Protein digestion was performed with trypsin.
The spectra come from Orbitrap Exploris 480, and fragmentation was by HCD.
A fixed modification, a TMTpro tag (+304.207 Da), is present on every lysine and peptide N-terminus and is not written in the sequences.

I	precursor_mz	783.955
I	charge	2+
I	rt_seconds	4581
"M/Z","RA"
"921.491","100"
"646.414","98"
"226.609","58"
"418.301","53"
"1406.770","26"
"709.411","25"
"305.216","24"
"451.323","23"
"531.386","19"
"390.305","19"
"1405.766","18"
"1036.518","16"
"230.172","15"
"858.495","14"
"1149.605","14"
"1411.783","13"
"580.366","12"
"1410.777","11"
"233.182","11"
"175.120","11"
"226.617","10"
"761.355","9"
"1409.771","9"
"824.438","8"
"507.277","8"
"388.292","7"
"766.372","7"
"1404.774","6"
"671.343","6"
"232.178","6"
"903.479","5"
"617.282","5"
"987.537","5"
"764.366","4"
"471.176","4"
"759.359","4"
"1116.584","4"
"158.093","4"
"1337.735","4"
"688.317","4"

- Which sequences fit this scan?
  - IIDPDEEK: 99%

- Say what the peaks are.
  921.491 = y(5), 646.414 = b(3), 418.301 = b(1), 709.411 = y(3), 305.216 = tag ion, 451.323 = y(1), 531.386 = b(2), 390.305 = a(1), 1036.518 = y(6), 858.495 = b(5), 1149.605 = y(7), 580.366 = y(2), 824.438 = y(4), 903.479 = y(5)-H2O, 987.537 = b(6), 471.176 = int(PDEE), 1116.584 = b(7)

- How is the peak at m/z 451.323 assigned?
  Assignment for m/z 451.323: y(1), i.e. the last residue (K), charge 1+.